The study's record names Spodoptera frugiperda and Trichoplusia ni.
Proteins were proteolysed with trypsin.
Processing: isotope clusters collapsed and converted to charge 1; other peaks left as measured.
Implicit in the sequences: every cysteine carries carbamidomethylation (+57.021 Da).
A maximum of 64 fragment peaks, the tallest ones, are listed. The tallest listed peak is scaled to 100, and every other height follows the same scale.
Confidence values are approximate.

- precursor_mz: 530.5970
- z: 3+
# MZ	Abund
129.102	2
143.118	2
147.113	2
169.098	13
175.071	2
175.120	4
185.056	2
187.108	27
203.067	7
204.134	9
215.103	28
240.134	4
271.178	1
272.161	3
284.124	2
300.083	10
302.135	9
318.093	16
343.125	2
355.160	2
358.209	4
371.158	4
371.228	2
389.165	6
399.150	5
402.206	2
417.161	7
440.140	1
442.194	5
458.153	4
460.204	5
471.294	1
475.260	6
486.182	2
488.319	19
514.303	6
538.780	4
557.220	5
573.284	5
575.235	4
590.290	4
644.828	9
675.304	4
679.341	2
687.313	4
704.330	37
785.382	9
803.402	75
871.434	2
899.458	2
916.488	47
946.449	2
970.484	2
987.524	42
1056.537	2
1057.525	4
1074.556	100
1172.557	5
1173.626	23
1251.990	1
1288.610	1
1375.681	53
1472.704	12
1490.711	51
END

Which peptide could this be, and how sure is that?
  VDSDVSAIVNDRDGK | 0.99

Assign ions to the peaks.
129.102 [y1-H2O] | 147.113 [y1] | 175.071 [internal DS-CO] | 185.056 [internal DS-H2O] | 187.108 [a2] | 203.067 [internal DS] | 204.134 [y2] | 215.103 [b2] | 272.161 [internal SAI] | 284.124 [b3-H2O] | 300.083 [internal DSD-H2O] | 302.135 [b3] | 318.093 [internal DSD] | 371.228 [internal VSAI] | 389.165 [a4] | 399.150 [b4-H2O] | 402.206 [y7²⁺] | 417.161 [b4] | 475.260 [y4] | 590.290 [y5] | 644.828 [y12²⁺] | 679.341 [y13-H2O²⁺] | 687.313 [y6-NH3] | 704.330 [y6] | 803.402 [y7] | 899.458 [y8-NH3] | 916.488 [y8] | 987.524 [y9] | 1056.537 [y10-H2O] | 1057.525 [y10-NH3] | 1074.556 [y10] | 1173.626 [y11] | 1375.681 [y13] | 1472.704 [y14-H2O] | 1490.711 [y14]

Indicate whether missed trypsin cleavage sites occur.
Yes, 1: after R12.

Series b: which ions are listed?
b2, b3 and b4.

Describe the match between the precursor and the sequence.
The expected m/z is 530.5970, making the error -0.1 ppm.